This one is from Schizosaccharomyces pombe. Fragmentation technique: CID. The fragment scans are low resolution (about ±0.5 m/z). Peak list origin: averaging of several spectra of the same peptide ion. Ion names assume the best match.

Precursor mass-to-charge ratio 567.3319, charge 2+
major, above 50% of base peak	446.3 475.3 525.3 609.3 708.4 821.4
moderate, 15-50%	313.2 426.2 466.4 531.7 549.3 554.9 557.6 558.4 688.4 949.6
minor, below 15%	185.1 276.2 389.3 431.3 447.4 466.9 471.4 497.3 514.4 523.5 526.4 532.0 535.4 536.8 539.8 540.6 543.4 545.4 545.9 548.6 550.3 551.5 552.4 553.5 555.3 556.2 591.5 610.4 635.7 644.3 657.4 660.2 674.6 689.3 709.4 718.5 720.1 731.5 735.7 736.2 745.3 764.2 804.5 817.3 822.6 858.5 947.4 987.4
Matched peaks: b2+ (185.1), y2+ (276.2), b3+ (313.2), y3+ (389.3), b4+ (426.2), y4+ (446.3), y4+ iso1 (447.4), y8++ (475.3), a5+ (497.3), b5+ (525.3), b5+ iso1 (526.4), y9++ (531.7), prec-H2O++ (558.4), y5+ (609.3), y5+ iso1 (610.4), b6+ (688.4), b6+ iso1 (689.3), y6+ (708.4), y6+ iso1 (709.4), b7+ (745.3), y7-NH3+ (804.5), y7+ (821.4), y7+ iso1 (822.6), b8+ (858.5), y8+ (949.6), b9+ (987.4)
Candidate: AIQLVYGLEK (0.99)
Modifications: none
Molecular formula: C53H88N12O15
Calculated mass: 1132.6492 Da
Bond coverage: 9 of 9
Protein: Probable anthranilate synthase component 1 (trp3, O94582)
Order taken from the database: none